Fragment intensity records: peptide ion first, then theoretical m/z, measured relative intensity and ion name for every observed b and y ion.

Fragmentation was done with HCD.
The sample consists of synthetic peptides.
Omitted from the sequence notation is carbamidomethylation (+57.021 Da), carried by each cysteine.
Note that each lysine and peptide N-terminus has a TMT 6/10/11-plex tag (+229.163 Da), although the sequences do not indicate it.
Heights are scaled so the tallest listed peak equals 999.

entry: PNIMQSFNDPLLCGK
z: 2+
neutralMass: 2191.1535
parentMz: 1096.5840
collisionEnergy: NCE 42
mz: [327.223, 376.276, 433.297, 441.266, 554.350, 593.328, 685.390, 706.412, 813.449, 819.496, 900.481, 916.549, 1031.576, 1047.549, 1145.619, 1161.592, 1276.619]
rel: [20, 230, 420, 999, 619, 509, 390, 250, 270, 50, 120, 470, 30, 30, 20, 30, 110]
label: ["b1", "y1", "y2", "b2", "b3", "y3", "b4", "y4", "b5", "y5", "b6", "y6", "y7", "b7", "y8", "b8", "b9"]

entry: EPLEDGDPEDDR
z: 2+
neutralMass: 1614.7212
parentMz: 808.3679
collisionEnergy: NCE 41
mz: [175.119, 290.146, 359.213, 405.173, 456.266, 534.215, 569.350, 631.268, 698.392, 803.317, 813.419, 870.441, 918.344, 985.468, 1047.386, 1160.470, 1257.523]
rel: [490, 649, 430, 110, 80, 20, 60, 999, 40, 70, 90, 20, 20, 150, 10, 10, 40]
label: ["y1", "y2", "b1", "y3", "b2", "y4", "b3", "y5", "b4", "y7", "b5", "b6", "y8", "b7", "y9", "y10", "y11"]

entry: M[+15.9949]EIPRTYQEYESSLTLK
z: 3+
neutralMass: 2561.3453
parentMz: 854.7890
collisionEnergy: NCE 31
mz: [376.276, 377.206, 436.747, 489.360, 506.248, 590.407, 619.332, 697.353, 703.492, 778.884, 790.524, 843.406, 877.556, 886.922, 930.438, 972.517, 986.980, 1029.059, 1037.504, 1093.581, 1169.661, 1298.704]
rel: [888, 111, 111, 666, 222, 999, 333, 444, 333, 222, 333, 555, 777, 222, 222, 444, 333, 666, 333, 555, 555, 111]
label: ["y1", "b1", "b5^2+", "y2", "b2", "y3", "b3", "b9^2+", "y4", "b10^2+", "y5", "b11^2+", "y6", "b12^2+", "b13^2+", "y14^2+", "b14^2+", "y15^2+", "b15^2+", "y16^2+", "y8", "y9"]

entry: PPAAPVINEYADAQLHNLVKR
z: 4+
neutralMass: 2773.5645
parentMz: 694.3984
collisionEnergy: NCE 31
mz: [175.119, 429.790, 436.608, 474.951, 495.313, 498.319, 498.630, 552.984, 554.861, 566.350, 595.998, 618.891, 634.013, 654.409, 663.403, 671.707, 711.923, 737.081, 747.441, 762.471, 828.973, 858.572, 875.555, 893.494, 950.516, 989.598, 995.631, 1007.058, 1056.592, 1118.641]
rel: [53, 35, 18, 18, 123, 88, 18, 88, 70, 824, 35, 105, 70, 315, 18, 70, 526, 53, 946, 999, 859, 35, 315, 368, 824, 70, 35, 210, 35, 105]
label: ["y1", "y5^2+", "y9^3+", "y10^3+", "b3", "y6^2+", "y11^3+", "y12^3+", "y7^2+", "b4", "y13^3+", "y8^2+", "y14^3+", "y9^2+", "b5", "y15^3+", "y10^2+", "y17^3+", "y11^2+", "b6", "y12^2+", "y5", "b7", "y13^2+", "y14^2+", "b8", "y6", "y15^2+", "y16^2+", "b9"]

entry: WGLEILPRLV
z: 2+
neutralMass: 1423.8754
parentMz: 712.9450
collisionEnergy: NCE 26
mz: [416.250, 473.271, 484.324, 586.355, 597.408, 597.863, 654.406, 710.492, 715.398, 828.482, 839.535, 941.566, 1009.640]
rel: [529, 150, 430, 260, 200, 999, 629, 709, 729, 280, 170, 649, 430]
label: ["b1", "b2", "y4", "b3", "y5", "b8^2+", "b9^2+", "y6", "b4", "b5", "y7", "b6", "y9"]

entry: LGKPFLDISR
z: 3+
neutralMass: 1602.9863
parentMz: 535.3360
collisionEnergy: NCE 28
mz: [175.119, 262.151, 343.254, 375.235, 379.270, 501.331, 557.873, 603.346, 615.387, 631.377, 671.929, 715.445, 847.467]
rel: [100, 10, 40, 460, 180, 40, 50, 10, 999, 60, 90, 140, 60]
label: ["y1", "y2", "b1", "y3", "b3^2+", "b5^2+", "b6^2+", "y5", "b7^2+", "y9^2+", "b8^2+", "b9^2+", "y7"]

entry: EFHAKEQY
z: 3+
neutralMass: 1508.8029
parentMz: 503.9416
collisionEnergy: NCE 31
mz: [182.081, 310.140, 322.174, 357.692, 359.213, 502.772, 506.281, 536.321, 576.306, 600.843, 643.340, 664.872, 714.377, 796.440, 867.477]
rel: [246, 43, 999, 333, 319, 72, 999, 811, 87, 738, 333, 174, 72, 478, 579]
label: ["y1", "y2", "b3^2+", "b4^2+", "b1", "y6^2+", "b2", "b5^2+", "y7^2+", "b6^2+", "b3", "b7^2+", "b4", "y4", "y5"]

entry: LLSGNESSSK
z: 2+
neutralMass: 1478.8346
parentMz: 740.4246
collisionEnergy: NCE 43
mz: [343.254, 376.276, 456.338, 463.308, 543.370, 550.340, 600.392, 637.372, 714.435, 766.414, 843.477, 880.457, 930.509, 937.479, 1017.541, 1024.511, 1104.573, 1137.595]
rel: [999, 509, 360, 180, 130, 170, 80, 240, 140, 60, 140, 60, 50, 120, 50, 130, 50, 120]
label: ["b1", "y1", "b2", "y2", "b3", "y3", "b4", "y4", "b5", "y5", "b6", "y6", "b7", "y7", "b8", "y8", "b9", "y9"]

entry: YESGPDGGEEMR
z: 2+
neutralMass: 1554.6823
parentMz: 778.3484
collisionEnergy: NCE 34
mz: [175.119, 306.159, 393.234, 435.202, 522.276, 609.308, 621.266, 666.330, 678.288, 763.382, 793.315, 878.409, 890.367, 935.431, 947.389, 992.452, 1034.421, 1121.495, 1163.463, 1250.537, 1381.578]
rel: [220, 470, 220, 120, 300, 130, 20, 140, 999, 30, 20, 559, 60, 40, 90, 50, 160, 90, 90, 140, 40]
label: ["y1", "y2", "b1", "y3", "b2", "b3", "y5", "b4", "y6", "b5", "y7", "b6", "y8", "b7", "y9", "b8", "y10", "b9", "y11", "b10", "b11"]

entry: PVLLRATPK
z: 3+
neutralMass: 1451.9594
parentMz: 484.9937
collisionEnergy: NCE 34
mz: [237.168, 287.692, 376.276, 401.261, 404.784, 426.291, 440.303, 457.803, 473.328, 490.826, 514.345, 539.375, 563.879, 574.376, 645.413, 652.460]
rel: [232, 20, 272, 40, 444, 182, 71, 50, 999, 111, 81, 383, 71, 141, 232, 151]
label: ["y2^2+", "y3^2+", "y1", "y5^2+", "b5^2+", "b2", "b6^2+", "y6^2+", "y2", "b7^2+", "y7^2+", "b3", "y8^2+", "y3", "y4", "b4"]

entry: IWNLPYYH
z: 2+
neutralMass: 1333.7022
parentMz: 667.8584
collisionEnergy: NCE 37
mz: [156.077, 319.140, 343.254, 482.203, 529.334, 579.256, 643.377, 756.461, 853.513, 1016.577, 1179.640]
rel: [999, 270, 210, 20, 110, 90, 639, 559, 50, 140, 20]
label: ["y1", "y2", "b1", "y3", "b2", "y4", "b3", "b4", "b5", "b6", "b7"]

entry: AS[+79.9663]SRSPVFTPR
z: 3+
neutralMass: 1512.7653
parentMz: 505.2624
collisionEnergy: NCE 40
mz: [175.119, 272.172, 301.207, 356.173, 358.708, 373.219, 399.689, 480.275, 497.750, 520.288, 523.791, 619.356, 716.409, 803.441]
rel: [709, 430, 180, 120, 200, 220, 30, 60, 110, 999, 460, 390, 979, 460]
label: ["y1", "y2", "b1", "b4^2+", "y6^2+", "y3", "b5^2+", "y8^2+", "b7^2+", "y4", "y9^2+", "y5", "y6", "y7"]

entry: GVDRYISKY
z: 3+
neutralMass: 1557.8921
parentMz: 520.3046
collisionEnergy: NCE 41
mz: [182.081, 287.192, 329.198, 386.260, 410.729, 467.271, 501.287, 510.787, 529.813, 539.339, 587.327, 626.371, 636.861, 657.388, 739.455, 820.451, 902.518, 1020.568, 1173.646]
rel: [60, 150, 360, 360, 50, 20, 779, 50, 340, 260, 30, 999, 40, 30, 350, 20, 220, 60, 40]
label: ["y1", "b1", "b4^2+", "b2", "b5^2+", "b6^2+", "b3", "b7^2+", "y6^2+", "y2", "y7^2+", "y3", "y8^2+", "b4", "y4", "b5", "y5", "b7", "y7"]

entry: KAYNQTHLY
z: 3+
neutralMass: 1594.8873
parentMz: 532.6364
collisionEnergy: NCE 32
mz: [182.081, 295.165, 329.736, 411.268, 432.224, 468.289, 532.319, 582.843, 587.428, 651.372, 935.571, 1063.630, 1164.678]
rel: [30, 70, 30, 50, 30, 150, 539, 999, 10, 260, 20, 30, 60]
label: ["y1", "y2", "b2^2+", "b3^2+", "y3", "b4^2+", "b5^2+", "b6^2+", "b1", "b7^2+", "b4", "b5", "b6"]